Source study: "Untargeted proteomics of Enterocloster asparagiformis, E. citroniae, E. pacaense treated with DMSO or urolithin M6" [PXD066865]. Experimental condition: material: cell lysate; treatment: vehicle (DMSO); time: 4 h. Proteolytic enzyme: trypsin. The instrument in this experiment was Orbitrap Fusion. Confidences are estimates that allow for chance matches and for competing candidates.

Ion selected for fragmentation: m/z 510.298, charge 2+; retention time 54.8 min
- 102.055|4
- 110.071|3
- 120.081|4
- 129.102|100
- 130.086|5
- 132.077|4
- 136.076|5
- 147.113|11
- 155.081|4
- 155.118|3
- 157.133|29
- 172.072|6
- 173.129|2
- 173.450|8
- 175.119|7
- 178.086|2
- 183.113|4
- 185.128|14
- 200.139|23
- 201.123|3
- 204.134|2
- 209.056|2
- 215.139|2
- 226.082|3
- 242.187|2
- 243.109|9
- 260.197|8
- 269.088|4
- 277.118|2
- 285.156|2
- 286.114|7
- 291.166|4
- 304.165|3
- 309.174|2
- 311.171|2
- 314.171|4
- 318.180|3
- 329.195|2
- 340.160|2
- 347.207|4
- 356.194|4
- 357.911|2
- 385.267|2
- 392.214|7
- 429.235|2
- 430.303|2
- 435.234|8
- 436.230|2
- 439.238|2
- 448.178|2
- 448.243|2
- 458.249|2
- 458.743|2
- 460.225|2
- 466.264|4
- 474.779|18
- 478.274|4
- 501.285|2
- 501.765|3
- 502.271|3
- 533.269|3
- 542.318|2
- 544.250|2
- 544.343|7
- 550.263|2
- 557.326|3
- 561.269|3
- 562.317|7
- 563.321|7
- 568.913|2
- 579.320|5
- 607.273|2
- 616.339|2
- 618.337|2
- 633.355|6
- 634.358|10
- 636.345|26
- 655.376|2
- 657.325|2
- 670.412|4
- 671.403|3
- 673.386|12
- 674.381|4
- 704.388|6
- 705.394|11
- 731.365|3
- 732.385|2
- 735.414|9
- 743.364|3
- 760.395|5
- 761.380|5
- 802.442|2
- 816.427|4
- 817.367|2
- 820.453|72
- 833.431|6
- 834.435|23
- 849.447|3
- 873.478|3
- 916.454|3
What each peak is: 147.113 [y1 +K], 260.197 [y2 +L], 430.303 [y4 +GI], 544.343 [y5 +N], 673.386 [y6 +E], 820.453 [y7 +F], 474.779 [y8²⁺ +K], 200.139 [b2 +AK], 347.207 [b3 +F], 760.395 [b7], 873.478 [b8 +L], 129.102 [y1-H2O], 130.086 [y1-NH3], 242.187 [y2-H2O], 655.376 [y6-H2O], 802.442 [y7-H2O], 466.264 [y8-NH3²⁺], 183.113 [b2-NH3], 329.195 [b3-H2O], 743.364 [b7-NH3], 501.285 [parent-H2O²⁺], 285.156 [int(NGI)], 448.178 [int(FENG)], 102.055 [Imm-E], 120.081 [Imm-F]
Best match: AKFENGILK - 99%
Modified residues: none; Elemental formula: C47H78N12O13; Monoisotopic mass: 1018.5811 Da; Share of listed intensity explained: 46%; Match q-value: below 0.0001
Likely interfering peptide: ALEAAGITSGK/2 at m/z 509.28, with 185.128 [b2], 204.134 [y2], 291.166 [y3], 314.171 [b3], 392.214 [y4], 562.317 [y6], 633.355 [y7], 704.388 [y8], 833.431 [y9]